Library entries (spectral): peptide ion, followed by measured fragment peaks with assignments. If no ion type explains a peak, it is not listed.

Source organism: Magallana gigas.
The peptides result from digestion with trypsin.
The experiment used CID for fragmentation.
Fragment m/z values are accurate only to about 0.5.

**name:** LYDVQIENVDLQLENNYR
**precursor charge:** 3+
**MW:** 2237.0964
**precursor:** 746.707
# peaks
338.30 = 18 "y2"
404.64 = 21 "y6(2+)"
566.37 = 42 "y4"
619.26 = 24 "b5"
689.41 = 36 "y11(2+)"
695.31 = 100 "y5"
696.46 = 24 "y5 iso1"
716.06 = 27 "b12(2+)"
732.43 = 50 "b6"
733.51 = 24 "b6 iso1"
772.45 = 21 "b13(2+)"
808.41 = 45 "y6"
809.52 = 19 "y6 iso1"
810.67 = 25 "y13(2+)"
836.95 = 18 "b14(2+)"
861.45 = 25 "b7"
936.58 = 24 "y7"
951.23 = 31 "b16(2+)"
$$$$
Probability correct: 99%